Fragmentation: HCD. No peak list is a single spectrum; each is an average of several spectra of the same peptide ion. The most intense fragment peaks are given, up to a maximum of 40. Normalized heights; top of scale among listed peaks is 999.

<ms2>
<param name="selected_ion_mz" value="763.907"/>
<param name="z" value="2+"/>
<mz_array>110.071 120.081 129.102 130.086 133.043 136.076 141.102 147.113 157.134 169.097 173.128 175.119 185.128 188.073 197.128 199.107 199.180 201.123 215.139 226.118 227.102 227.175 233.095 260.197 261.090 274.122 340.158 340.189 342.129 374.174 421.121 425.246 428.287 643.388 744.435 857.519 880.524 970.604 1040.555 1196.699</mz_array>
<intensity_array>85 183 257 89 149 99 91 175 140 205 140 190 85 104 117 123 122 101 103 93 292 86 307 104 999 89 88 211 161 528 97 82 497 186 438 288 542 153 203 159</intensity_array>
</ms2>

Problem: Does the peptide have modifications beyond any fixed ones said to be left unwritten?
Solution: Yes, carbamidomethylation on C5.

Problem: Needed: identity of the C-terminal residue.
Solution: Residue: lysine (K).

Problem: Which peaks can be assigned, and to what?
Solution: 147.113 [y1 +K], 260.197 [y2 +L], 428.287 [y4 +PA], 880.524 [y9], 1040.555 [y10 +C[+57.0215]], 261.090 [b2 +ME], 374.174 [b3 +L], 129.102 [y1-H2O], 130.086 [y1-NH3], 233.095 [a2], 141.102 [internal-PA-CO], 157.134 [internal-AL-CO], 169.097 [internal-PA], 185.128 [internal-AL], 199.180 [internal-LL-CO], 226.118 [internal-PAG], 227.175 [internal-LL], 274.122 [internal-LC[+57.0215]], 340.158 [internal-PAGN], 133.043 [immonium C(cam)]

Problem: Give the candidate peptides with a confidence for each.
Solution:
1. MELLC[+57.0215]PAGNLPALK (confidence 99%)

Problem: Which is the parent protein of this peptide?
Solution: Ubiquinone biosynthesis protein UbiU (ubiU, P45527), residues 1 to 14.

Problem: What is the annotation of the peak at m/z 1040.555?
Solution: m/z 1040.555 corresponds to y10, i.e. the last 10 residues (CPAGNLPALK), charge 1+.

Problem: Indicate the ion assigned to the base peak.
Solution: mz=261.090; ion=b2; description=the first 2 residues (ME), charge 1+